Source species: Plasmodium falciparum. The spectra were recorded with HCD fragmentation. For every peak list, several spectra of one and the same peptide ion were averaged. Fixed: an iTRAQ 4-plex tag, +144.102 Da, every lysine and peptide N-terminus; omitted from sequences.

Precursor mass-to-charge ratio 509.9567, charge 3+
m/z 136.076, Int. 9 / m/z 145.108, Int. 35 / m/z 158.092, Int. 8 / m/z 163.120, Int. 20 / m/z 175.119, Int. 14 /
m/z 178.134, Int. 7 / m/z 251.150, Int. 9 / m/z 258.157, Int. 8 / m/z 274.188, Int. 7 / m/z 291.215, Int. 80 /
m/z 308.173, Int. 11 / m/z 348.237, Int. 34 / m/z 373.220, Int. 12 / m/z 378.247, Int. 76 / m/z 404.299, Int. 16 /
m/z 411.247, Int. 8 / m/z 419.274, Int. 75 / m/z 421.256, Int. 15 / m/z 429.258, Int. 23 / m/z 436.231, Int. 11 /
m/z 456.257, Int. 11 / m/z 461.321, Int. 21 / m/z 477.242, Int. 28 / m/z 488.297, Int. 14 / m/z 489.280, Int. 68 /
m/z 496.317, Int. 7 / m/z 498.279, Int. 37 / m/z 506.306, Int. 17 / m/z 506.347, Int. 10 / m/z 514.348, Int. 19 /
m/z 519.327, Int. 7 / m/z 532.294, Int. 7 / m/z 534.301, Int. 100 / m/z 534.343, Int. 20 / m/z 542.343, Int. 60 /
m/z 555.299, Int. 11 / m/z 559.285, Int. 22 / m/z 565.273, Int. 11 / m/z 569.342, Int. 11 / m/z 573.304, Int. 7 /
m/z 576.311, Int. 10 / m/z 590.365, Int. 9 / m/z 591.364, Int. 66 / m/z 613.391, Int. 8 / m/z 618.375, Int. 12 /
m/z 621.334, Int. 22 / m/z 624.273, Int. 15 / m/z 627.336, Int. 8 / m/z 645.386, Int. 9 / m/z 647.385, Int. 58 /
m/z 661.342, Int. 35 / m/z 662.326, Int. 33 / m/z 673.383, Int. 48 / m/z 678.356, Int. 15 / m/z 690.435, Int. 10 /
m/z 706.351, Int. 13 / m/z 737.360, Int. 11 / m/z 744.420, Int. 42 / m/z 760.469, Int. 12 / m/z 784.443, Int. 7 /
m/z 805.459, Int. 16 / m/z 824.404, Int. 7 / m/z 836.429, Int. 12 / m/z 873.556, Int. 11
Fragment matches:
  145.11 whole tag
  251.15 int. HI
  274.19 y1-17
  291.22 y1
  348.24 y2
  411.25 b3-18
  419.27 y3
  429.26 b3
  514.35 a4
  534.30 y4
  542.34 b4
  555.30 b9(2+)
  645.39 a5
  647.39 y5
  673.38 b5
  744.42 b6
  784.44 y6
Likeliest peptide: NIGIMAHIDAGK (prob. 99%)
Monoisotopic mass: 1526.8483 Da
Share of listed intensity explained: 43%
Bonds covered: 9 of 11
Order not shown by the fragments: N1-G3